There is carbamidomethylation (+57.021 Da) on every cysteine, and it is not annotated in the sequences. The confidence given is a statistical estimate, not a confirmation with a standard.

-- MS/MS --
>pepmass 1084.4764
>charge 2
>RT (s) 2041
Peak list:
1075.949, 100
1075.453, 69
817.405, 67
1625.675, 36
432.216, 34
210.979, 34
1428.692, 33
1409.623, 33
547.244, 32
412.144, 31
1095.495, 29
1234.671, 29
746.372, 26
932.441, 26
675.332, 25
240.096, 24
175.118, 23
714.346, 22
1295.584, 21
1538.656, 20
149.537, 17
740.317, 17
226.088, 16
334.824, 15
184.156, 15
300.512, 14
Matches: {"EQGDLSENAEYDAAKDEQR": "99%"}
Modified residues: none; Molecular formula: C87H134N26O39; Theoretical neutral mass: 2166.9301 Da; Precursor error: +3.7 ppm; Share of listed intensity explained: 74%; Bond coverage: 12 of 18; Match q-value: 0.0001; Neutral mass: 2166.938 Da; Residues whose order the peaks leave open: E1-L5, A9-E10, E17-Q18
Labelled peaks:
1075.949	precursor-NH3++
1075.453	precursor-H2O++
817.405	y7
1625.675	y14
432.216	y3
1409.623	y12
547.244	y4
412.144	b4-H2O
1095.495	y9
746.372	y6
932.441	y8
675.332	y5
240.096	b2-H2O
175.118	y1
1295.584	y11
1538.656	y13

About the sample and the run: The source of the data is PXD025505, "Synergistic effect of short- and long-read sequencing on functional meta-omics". Experimental condition: organism: human gut metagenome; material: feces; clinical group: healthy; extract: protein fraction from sequential DNA/RNA/protein extraction, in-gel tryptic digest. enzyme=trypsin. Data acquired on Q Exactive HF.